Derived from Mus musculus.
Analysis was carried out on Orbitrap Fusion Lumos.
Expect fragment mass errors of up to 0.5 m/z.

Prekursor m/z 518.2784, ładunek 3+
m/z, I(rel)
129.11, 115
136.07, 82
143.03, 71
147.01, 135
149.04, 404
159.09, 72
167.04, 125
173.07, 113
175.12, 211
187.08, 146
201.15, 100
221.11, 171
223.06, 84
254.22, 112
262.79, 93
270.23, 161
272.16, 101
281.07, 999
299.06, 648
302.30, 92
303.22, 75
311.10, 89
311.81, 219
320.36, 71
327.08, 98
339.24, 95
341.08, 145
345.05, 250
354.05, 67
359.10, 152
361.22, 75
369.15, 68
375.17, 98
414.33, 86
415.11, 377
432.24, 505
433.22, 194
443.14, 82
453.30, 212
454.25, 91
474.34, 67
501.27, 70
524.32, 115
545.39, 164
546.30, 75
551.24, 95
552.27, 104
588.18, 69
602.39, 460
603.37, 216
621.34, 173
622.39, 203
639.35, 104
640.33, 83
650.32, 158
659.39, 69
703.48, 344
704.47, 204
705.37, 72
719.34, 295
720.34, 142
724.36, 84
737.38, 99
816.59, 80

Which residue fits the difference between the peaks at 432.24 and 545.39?
It works out to 113.15, which fits leucine or isoleucine (L/I) (residue mass 113.08).

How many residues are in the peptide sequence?
The peptide has 14 residues.

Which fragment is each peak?
175.12: y1
375.17: y3
432.24: y4
545.39: y5
602.39: y6
703.48: y7
816.59: y8
270.23: b2
551.24: b4
650.32: b5
737.38: b6
369.15: b6^2
339.24: b3-H3PO4
453.30: b4-H3PO4
639.35: b6-H3PO4
719.34: b6-H2O
320.36: b6-H3PO4^2
129.11: a1
552.27: b5-H3PO4 or b10-H2O^2
433.22: y4 iso1
546.30: y5 iso1
603.37: y6 iso1
704.47: y7 iso1

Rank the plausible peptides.
RLS(+79.97)NVSLTGLGTVR [99%]

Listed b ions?
b2, b4, b5 and b6.

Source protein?
Serine/threonine-protein kinase D1 (Prkd1, Q62101), residues 201 to 214.